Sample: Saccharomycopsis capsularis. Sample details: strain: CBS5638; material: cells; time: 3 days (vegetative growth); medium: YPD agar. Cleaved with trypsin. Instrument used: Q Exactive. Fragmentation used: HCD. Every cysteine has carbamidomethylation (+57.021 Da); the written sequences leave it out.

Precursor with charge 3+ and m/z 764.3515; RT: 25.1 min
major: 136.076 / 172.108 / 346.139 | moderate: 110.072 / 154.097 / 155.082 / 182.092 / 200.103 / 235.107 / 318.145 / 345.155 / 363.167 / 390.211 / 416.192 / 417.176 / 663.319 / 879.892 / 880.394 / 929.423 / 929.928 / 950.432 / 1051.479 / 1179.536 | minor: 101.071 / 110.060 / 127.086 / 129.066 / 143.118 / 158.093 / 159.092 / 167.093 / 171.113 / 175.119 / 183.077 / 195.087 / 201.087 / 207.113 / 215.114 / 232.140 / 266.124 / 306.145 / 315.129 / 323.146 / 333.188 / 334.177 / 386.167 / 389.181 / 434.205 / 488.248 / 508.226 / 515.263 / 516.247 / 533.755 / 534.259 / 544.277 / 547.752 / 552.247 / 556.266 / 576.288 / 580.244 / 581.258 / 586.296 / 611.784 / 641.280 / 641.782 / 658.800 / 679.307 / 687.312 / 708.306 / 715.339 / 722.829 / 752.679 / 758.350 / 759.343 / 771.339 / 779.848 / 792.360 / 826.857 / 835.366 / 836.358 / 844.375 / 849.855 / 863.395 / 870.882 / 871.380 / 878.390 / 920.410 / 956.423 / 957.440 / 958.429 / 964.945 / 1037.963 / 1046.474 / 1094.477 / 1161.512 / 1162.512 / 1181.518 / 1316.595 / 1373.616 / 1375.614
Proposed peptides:
1. QAYAVAENAGHQTSAESWGTGR 0.99
Modified residues: none
Elemental formula: C96H143N31O35
Mass error: -1.6 ppm
Backbone bonds with an ion: 20 of 21
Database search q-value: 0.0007
Protein match: L2 (DASC09_023710, A0AAV5QK44)
Stretches of unproven order: Q1-A2
Fragment annotation:
- Imm-Y, 136.08
- b3-NH3+, 346.14
- a2+, 172.11
- b2-H2O+, 182.09
- b4-NH3+, 417.18
- y17++ isotope, 880.39
- y10+, 1051.48
- Imm-H, 110.07
- y17++, 879.89
- b2+, 200.10
- y6+, 663.32
- y11+, 1179.54
- y9+, 950.43
- b3+, 363.17
- y4+, 390.21
- y18++ isotope, 929.93
- b4-H2O+, 416.19
- internal AY, 235.11
- y18++, 929.42
- b3-H2O+, 345.16
- y19++, 964.95
- a1+, 101.07
- y7+, 792.36
- y20++, 1046.47
- precursor-H2O+++, 758.35
- y8+, 863.40
- internal AY-CO, 207.11
- y17-NH3++, 871.38
- y12++, 658.80
- internal AV-CO, 143.12
- y15++, 779.85
- b2-NH3+, 183.08
- internal GH, 195.09
- y5+, 576.29
- internal HQ, 266.12
- b10-H2O+, 957.44
- y11-NH3+, 1162.51
- y16++, 844.38
- b5-H2O+, 515.26
- y13+, 1373.62
- internal AV, 171.11
- y1+, 175.12
- y13++, 687.31
- y12+, 1316.60
- y2+, 232.14
- y16-H2O++, 835.37
- internal AYA, 306.15
- b12-H2O++, 611.78
- b5-NH3+, 516.25
- internal AEN, 315.13
- b4+, 434.21
- internal AE, 201.09
- y3+, 333.19
- b11-H2O++, 547.75
- internal GH-CO, 167.09
- y14++, 722.83
- y17-H2O++, 870.88
- Imm-W, 159.09
- internal GHQ, 323.15
- y20-NH3++, 1037.96
- internal YAV, 334.18
- y1-NH3+, 158.09
- b10-NH3+, 958.43
- y19-NH3++, 956.42
- b6-H2O+, 586.30
- y2-NH3+, 215.11
- internal AG, 129.07
- y15-NH3++, 771.34
- b7-H2O+, 715.34
- internal AENA, 386.17